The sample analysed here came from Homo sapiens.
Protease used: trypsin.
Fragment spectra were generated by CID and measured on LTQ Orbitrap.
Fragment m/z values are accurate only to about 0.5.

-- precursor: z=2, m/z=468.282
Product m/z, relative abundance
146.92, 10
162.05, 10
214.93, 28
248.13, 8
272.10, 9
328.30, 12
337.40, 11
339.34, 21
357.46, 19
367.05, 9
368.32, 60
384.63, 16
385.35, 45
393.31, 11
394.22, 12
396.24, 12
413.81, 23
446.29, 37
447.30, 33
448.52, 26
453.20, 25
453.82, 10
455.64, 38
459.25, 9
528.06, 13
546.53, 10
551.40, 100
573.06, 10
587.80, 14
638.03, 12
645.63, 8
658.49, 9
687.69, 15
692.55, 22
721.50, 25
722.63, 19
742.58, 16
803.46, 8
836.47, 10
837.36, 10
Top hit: VDGLPPLPK
Confidence: 90%
Other possibilities: none
Molecular formula: C44H74N10O12; Explained intensity: 33%; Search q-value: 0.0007; Species: Homo sapiens; Observed mass: 934.549 Da; Residues the ladder does not order: P8-K9
Peaks accounted for:
ion	m/z
y3	357.46
y5	551.40
y7	721.50
y8	836.47
b3	272.10
b4	385.35
b7	692.55
y3-H2O	339.34
prec-H2O^2	459.25